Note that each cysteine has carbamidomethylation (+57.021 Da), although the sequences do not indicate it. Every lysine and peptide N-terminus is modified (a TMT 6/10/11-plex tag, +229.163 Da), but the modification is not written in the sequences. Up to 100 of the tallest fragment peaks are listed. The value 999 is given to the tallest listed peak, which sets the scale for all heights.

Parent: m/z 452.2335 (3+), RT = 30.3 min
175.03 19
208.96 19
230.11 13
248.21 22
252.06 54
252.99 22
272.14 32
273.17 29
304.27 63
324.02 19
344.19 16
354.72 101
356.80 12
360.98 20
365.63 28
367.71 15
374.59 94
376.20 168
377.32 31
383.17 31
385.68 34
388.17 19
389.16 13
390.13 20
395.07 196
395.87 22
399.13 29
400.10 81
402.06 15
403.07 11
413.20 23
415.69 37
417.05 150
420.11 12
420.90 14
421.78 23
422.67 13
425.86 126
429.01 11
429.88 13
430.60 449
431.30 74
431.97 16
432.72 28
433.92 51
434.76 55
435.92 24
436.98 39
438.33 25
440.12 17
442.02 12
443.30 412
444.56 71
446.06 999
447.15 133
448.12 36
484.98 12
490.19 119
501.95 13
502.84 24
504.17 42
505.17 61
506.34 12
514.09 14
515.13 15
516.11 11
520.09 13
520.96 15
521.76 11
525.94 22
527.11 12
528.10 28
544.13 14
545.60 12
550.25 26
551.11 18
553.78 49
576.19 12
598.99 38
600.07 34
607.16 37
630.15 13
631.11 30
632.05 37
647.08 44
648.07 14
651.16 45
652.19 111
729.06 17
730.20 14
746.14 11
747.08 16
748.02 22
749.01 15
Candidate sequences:
1. DCAATCAK (0.99)
Modified residues: only the fixed ones; Precursor mass error: +0.0 ppm; Share of listed intensity explained: 19%; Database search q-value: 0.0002; From protein: Protein CASP (Cux1, P70403); Protein positions: 648-655; Precursor neutral mass: 1353.679 Da
Annotation:
y4(2+) 354.72
b5(2+) 374.59
y1 376.20
y1 M+1 377.32
y5(2+) 390.13
y6-18(2+) or y6-17(2+) 417.05
y6(2+) 425.86
b7(2+) 490.19
b2 505.17
b2 M+1 506.34
y3 607.16
b4 647.08
b4 M+1 648.07

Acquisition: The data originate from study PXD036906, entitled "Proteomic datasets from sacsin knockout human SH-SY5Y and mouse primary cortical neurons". Source organism: Mus musculus. Proteins were digested with trypsin. MS2 fragmentation method: CID. Fragment m/z values are accurate only to about 0.5.